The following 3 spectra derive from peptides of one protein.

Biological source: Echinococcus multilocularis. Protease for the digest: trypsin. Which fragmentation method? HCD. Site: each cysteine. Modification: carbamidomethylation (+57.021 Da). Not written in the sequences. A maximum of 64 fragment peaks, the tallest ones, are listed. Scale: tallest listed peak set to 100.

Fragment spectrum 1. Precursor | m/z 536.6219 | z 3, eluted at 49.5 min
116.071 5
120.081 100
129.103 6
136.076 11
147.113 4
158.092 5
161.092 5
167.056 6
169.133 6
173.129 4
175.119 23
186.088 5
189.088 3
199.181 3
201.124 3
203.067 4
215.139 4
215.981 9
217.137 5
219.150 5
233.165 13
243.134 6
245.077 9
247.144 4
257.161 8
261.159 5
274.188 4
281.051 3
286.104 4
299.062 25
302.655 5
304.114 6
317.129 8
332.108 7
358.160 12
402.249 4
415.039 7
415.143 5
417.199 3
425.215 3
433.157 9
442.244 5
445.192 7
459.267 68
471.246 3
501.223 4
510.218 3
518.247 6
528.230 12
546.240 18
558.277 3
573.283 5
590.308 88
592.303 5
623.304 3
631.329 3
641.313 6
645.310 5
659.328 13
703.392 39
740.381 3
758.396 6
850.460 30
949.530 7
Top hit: TSDELIVFLMGQVR
Match confidence: 99%
Ion assignments: imm. F 120.08 | y(1)-NH3 158.09 | a(2) 161.09 | y(1) 175.12 | internal GQ 186.09 | b(2) 189.09 | internal SD 203.07 | internal EL-CO 215.14 | internal VF-CO 219.15 | internal FL-CO 233.17 | internal EL 243.13 | internal DE 245.08 | internal VF 247.14 | y(2)-NH3 257.16 | internal FL 261.16 | y(2) 274.19 | b(3)-H2O 286.10 | b(3) 304.11 | internal MGQ 317.13 | internal SDE 332.11 | internal DEL 358.16 | y(3) 402.25 | b(4)-H2O 415.14 | b(4) 433.16 | y(4)-NH3 442.24 | internal SDEL 445.19 | y(4) 459.27 | internal DELI 471.25 | a(5) 518.25 | b(5)-H2O 528.23 | b(5) 546.24 | y(5)-NH3 573.28 | y(5) 590.31 | a(6) 631.33 | b(6)-H2O 641.31 | b(6) 659.33 | y(6) 703.39 | b(7)-H2O 740.38 | b(7) 758.40 | y(7) 850.46 | y(8) 949.53

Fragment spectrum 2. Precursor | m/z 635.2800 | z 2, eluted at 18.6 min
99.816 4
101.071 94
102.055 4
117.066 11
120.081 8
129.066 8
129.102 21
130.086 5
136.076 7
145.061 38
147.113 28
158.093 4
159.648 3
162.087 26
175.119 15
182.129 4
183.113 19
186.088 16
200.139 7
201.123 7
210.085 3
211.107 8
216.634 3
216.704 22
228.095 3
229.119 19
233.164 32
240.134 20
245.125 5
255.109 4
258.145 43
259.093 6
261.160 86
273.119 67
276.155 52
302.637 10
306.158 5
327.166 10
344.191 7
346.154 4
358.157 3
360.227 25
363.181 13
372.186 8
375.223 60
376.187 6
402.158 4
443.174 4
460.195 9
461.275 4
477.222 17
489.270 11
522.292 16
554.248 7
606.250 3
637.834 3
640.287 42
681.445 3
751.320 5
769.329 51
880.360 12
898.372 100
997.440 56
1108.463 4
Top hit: SGQVEEYNGMR
Match confidence: 99%
Ion assignments: imm. Q 101.07 | imm. E 102.06 | a(2) 117.07 | imm. Y 136.08 | b(2) 145.06 | y(1)-NH3 158.09 | y(1) 175.12 | internal GQ 186.09 | internal VE-CO 201.12 | internal VE-H2O 211.11 | internal VE 229.12 | a(3) 245.13 | b(3)-H2O 255.11 | internal EE 259.09 | b(3) 273.12 | y(2) 306.16 | a(4) 344.19 | y(3)-NH3 346.15 | internal VEE 358.16 | y(3) 363.18 | b(4) 372.19 | y(4)-NH3 460.20 | y(4) 477.22 | y(9)-H2O^2+ 554.25 | y(5) 640.29 | y(6)-H2O 751.32 | y(6) 769.33 | y(7)-H2O 880.36 | y(7) 898.37 | y(8) 997.44 | y(9)-NH3 1108.46

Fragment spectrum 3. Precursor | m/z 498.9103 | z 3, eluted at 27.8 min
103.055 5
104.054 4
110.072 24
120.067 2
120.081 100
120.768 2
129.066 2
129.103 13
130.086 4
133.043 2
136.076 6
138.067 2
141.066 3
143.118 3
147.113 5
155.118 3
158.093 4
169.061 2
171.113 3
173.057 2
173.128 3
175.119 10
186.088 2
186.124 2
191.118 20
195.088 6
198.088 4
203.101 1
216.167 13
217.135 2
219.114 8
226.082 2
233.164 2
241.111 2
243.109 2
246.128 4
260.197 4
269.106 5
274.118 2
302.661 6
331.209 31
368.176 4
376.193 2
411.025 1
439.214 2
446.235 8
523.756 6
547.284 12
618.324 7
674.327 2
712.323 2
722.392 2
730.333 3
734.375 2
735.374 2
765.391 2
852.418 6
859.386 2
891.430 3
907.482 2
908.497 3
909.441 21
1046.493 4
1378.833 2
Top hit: FAVMHGSFATDGVR
Match confidence: 99%
Ion assignments: imm. M 104.05 | imm. H 110.07 | imm. F 120.08 | internal AV-CO 143.12 | y(1)-NH3 158.09 | internal AV 171.11 | internal DG 173.06 | y(1) 175.12 | a(2) 191.12 | internal HG 195.09 | b(2) 219.11 | internal MH-CO 241.11 | internal MH 269.11 | y(3) 331.21 | internal VMH 368.18 | internal AVMH 439.21 | y(4) 446.24 | y(10)^2+ 523.76 | y(5) 547.28 | y(6) 618.32 | y(13)^2+ 674.33 | b(7)-H2O 712.32 | b(7) 730.33 | y(7) 765.39 | y(8) 852.42 | b(8)-H2O 859.39 | y(9)-H2O 891.43 | y(9) 909.44 | y(10) 1046.49

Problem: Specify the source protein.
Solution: protein disulfide-isomerase (EmuJ_001002700, A0A068YG56).

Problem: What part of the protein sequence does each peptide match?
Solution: TSDELIVFLMGQVR (118-131), SGQVEEYNGMR (260-270), FAVMHGSFATDGVR (383-396).

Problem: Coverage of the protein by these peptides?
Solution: The covered part amounts to 39 of 482 residues (8%).